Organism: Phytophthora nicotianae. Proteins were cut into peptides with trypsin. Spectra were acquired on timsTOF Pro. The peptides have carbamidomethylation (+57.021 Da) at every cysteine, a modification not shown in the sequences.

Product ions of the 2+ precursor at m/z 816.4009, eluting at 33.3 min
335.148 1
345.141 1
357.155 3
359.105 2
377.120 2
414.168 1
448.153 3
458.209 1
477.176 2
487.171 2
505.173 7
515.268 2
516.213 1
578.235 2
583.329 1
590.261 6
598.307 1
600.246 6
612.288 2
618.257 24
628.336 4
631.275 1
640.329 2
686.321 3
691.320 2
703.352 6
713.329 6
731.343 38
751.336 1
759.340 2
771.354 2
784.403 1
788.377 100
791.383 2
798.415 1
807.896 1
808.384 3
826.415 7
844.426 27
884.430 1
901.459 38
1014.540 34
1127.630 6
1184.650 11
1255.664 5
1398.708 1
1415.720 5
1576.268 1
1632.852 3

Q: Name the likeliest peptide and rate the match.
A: DTCAGLLIPLNECR - secure, 99%

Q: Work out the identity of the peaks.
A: 335.148 = y2+; 578.235 = y4+; 691.320 = y5+; 788.377 = y6+; 901.459 = y7+; 1014.540 = y8+; 1127.630 = y9+; 1184.650 = y10+; 1415.720 = y12+; 377.120 = b3+; 448.153 = b4+; 505.173 = b5+; 618.257 = b6+; 731.343 = b7+; 844.426 = b8+; 771.354 = y6-NH3+; 884.430 = y7-NH3+; 1398.708 = y12-NH3+; 359.105 = b3-H2O+; 600.246 = b6-H2O+; 713.329 = b7-H2O+; 826.415 = b8-H2O+; 477.176 = a5+; 590.261 = a6+; 807.896 = prec-NH3++

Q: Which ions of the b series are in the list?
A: b3, b4, b5, b6, b7 and b8.

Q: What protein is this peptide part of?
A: NADH dehydrogenase [ubiquinone] 1 beta subcomplex subunit 7 (AM587_10011083, W2I6G9), residues 28 to 41.

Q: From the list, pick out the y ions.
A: y2, y4, y5, y6, y7, y8, y9, y10 and y12.